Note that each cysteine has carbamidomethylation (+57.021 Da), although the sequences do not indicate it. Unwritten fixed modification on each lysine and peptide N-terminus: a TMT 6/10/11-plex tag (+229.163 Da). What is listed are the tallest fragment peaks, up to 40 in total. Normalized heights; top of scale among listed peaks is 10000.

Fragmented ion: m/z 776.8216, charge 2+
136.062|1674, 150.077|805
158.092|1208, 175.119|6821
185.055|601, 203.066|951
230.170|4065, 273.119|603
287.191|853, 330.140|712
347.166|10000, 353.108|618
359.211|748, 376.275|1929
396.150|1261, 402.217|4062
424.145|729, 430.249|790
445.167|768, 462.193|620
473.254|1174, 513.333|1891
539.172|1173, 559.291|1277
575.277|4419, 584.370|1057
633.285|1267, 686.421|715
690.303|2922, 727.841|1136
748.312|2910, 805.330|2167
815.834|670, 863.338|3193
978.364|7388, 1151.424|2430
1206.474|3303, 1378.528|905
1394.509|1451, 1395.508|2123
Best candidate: GDACDDDIDGDR
Probability: 99%
Modified residues: only the fixed ones
Theoretical neutral mass: 1551.6310 Da
Precursor mass error: -1.5 ppm
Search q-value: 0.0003
Order not shown by the fragments: G10-D11
Annotated peaks:
| m/z | ion |
|---|---|
| 175.119 | y1 |
| 347.166 | y3 |
| 462.193 | y4 |
| 575.277 | y5 |
| 690.303 | y6 |
| 805.330 | y7 |
| 1151.424 | y10 |
| 287.191 | b1 |
| 402.217 | b2 |
| 473.254 | b3 |
| 633.285 | b4 |
| 748.312 | b5 |
| 863.338 | b6 |
| 978.364 | b7 |
| 1206.474 | b9 |
| 1378.528 | b11 |
| 158.092 | y1-NH3 |
| 273.119 | y2-NH3 |
| 330.140 | y3-NH3 |
| 445.167 | y4-NH3 |
| 230.170 | whole tag |

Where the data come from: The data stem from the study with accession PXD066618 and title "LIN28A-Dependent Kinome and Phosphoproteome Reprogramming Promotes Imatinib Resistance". Sample: Homo sapiens. Sample conditions: material: cells; medium: IMDM with GlutaMAX and 10% fetal bovine serum; extract: pSer/pThr phosphopeptides (Ti4+-IMAC). For digestion, trypsin was used. The mass spectrometer used was Q Exactive Plus, with HCD as the fragmentation method.